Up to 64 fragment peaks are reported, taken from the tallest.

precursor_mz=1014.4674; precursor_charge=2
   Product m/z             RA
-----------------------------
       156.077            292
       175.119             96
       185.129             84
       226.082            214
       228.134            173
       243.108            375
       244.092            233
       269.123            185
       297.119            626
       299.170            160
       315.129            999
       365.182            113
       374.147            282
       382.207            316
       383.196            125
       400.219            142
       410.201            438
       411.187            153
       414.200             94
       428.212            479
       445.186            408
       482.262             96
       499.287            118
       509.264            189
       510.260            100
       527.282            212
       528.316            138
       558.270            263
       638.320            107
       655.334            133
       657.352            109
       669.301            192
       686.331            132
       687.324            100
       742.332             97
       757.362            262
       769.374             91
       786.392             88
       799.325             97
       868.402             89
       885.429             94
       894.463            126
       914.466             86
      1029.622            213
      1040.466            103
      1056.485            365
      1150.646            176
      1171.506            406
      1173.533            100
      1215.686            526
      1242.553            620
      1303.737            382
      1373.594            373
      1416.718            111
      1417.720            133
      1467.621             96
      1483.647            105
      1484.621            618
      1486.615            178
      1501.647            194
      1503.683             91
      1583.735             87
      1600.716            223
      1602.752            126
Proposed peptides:
1) ENALVQMADGNQAQLAMSH (99%)
Modified residues: none | Precursor error: +0.1 ppm | Matched intensity: 71% | Taxon: Homo sapiens | Precursor neutral mass: 2026.920 Da
Marked peaks: 156.077 (y1) | 185.129 (int(AL)) | 226.082 (b2-H2O) | 228.134 (int(VQ)) | 243.108 (y2) | 244.092 (b2) | 297.119 (b3-H2O) | 299.170 (int(NAL)) | 315.129 (b3) | 374.147 (y3) | 400.219 (a4) | 410.201 (b4-H2O) | 411.187 (b4-NH3) | 428.212 (b4) | 445.186 (y4) | 499.287 (a5) | 509.264 (b5-H2O) | 510.260 (b5-NH3) | 527.282 (b5) | 558.270 (y5) | 638.320 (b6-NH3) | 655.334 (b6) | 669.301 (y6-NH3) | 686.331 (y6) | 742.332 (y14-H2O++) | 757.362 (y7) | 868.402 (y8-NH3) | 885.429 (y8) | 1056.485 (y10) | 1171.506 (y11) | 1242.553 (y12) | 1373.594 (y13) | 1483.647 (y14-H2O) | 1484.621 (y14-NH3) | 1501.647 (y14) | 1583.735 (b15) | 1600.716 (y15)

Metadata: In terms of species, the sample is from Homo sapiens. Experimental condition: strain: K562; treatment: none (nuclear proteome); extract: nuclear extract, FASP digest; method: label-free, SAX fractionation; fraction: SAX pH 11. Fragmentation = HCD.